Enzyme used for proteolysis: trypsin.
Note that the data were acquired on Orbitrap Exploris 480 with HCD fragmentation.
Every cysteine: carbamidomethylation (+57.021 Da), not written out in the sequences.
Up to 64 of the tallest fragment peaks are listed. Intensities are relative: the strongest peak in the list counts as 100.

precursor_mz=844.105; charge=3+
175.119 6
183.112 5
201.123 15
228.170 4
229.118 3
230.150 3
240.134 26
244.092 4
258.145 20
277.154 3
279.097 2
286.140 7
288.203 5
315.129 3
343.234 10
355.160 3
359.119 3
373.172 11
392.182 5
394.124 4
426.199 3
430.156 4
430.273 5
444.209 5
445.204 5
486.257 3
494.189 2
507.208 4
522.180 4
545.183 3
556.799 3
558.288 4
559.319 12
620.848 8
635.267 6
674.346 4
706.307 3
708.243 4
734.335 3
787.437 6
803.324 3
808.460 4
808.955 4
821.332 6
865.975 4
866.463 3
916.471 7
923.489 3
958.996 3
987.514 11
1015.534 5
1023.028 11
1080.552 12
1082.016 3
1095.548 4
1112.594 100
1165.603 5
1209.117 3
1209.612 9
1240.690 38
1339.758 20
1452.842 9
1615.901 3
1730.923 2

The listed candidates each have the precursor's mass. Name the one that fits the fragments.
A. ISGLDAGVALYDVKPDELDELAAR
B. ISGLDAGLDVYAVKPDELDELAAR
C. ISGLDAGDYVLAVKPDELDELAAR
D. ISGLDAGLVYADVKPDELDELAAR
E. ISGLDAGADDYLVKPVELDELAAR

Selected: E, ISGLDAGADDYLVKPVELDELAAR. The counts of b and y ions that match are 15 for A, 15 for B, 15 for C, 15 for D and 27 for E.

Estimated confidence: very high
Identified fragments: y1 = 175.119, b2-H2O = 183.112, b2 = 201.123, internal VK = 228.170, internal LD = 229.118, a3 = 230.150, b3-H2O = 240.134, internal DAG = 244.092, b3 = 258.145, internal YL = 277.154, internal DY = 279.097, internal GLD = 286.140, internal DAGA = 315.129, internal GADD = 359.119, internal SGLD = 373.172, internal DYL = 392.182, internal DDY = 394.124, y4 = 430.273, b5 = 486.257, internal DDYL = 507.208, y10(2+) = 556.799, y5 = 559.319, y11(2+) = 620.848, y6 = 674.346, y7 = 787.437, y14(2+) = 808.460, y14(2+) isotope = 808.955, y15(2+) = 865.975, y8 = 916.471, y16(2+) = 923.489, y17(2+) = 958.996, y18(2+) = 987.514, y9 = 1015.534, y19(2+) = 1023.028, y20(2+) = 1080.552, y10 = 1112.594, y22(2+) = 1165.603, y23(2+) = 1209.117, y23(2+) isotope = 1209.612, y11 = 1240.690, y12 = 1339.758, y13 = 1452.842, y14 = 1615.901, y15 = 1730.923